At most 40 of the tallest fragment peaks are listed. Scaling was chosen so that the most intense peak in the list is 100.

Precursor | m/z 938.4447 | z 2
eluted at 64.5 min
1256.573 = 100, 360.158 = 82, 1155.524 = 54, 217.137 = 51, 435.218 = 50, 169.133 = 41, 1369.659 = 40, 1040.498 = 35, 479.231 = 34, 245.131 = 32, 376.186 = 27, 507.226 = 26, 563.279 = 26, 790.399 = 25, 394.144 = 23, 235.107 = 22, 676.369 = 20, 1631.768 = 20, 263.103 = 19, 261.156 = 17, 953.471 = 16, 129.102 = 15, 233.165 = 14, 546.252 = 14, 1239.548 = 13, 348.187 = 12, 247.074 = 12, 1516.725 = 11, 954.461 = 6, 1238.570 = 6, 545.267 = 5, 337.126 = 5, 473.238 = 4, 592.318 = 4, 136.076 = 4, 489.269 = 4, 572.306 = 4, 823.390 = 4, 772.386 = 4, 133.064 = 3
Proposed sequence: LMDFLTDSYNLQSSNK
Probability correct: 0.99
PTMs: none
Molecular formula: C81H126N20O29S
Monoisotopic mass: 1874.8720 Da
Backbone bonds with an ion: 13 of 15
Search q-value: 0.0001
Organism: Saccharomyces cerevisiae
Residues the ladder does not order: L1-M2, N15-K16
Peak identities: 129.10 y1-H2O, 136.08 Imm-Y, 217.14 a2, 235.11 internal DF-CO, 245.13 b2, 247.07 internal MD, 261.16 y2, 263.10 internal DF, 348.19 y3, 360.16 b3, 376.19 internal DFL, 394.14 internal MDF, 435.22 y4, 479.23 a4, 507.23 b4, 545.27 y5-H2O, 546.25 y5-NH3, 563.28 y5, 676.37 y6, 772.39 y7-H2O, 790.40 y7, 953.47 y8, 1040.50 y9, 1155.52 y10, 1238.57 y11-H2O, 1239.55 y11-NH3, 1256.57 y11, 1369.66 y12, 1516.73 y13, 1631.77 y14

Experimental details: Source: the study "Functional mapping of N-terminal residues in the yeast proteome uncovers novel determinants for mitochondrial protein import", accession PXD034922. Sample species: Saccharomyces cerevisiae. Sample conditions: strain: BY4741; material: cells; genotype: ARD1-protein A tagged; treatment: bait Ard1p (NatA); extract: IgG affinity purification of translating ribosomes (sel-TRAP). Proteolysis: trypsin. For these measurements the instrument was Q Exactive and fragmentation was done by HCD.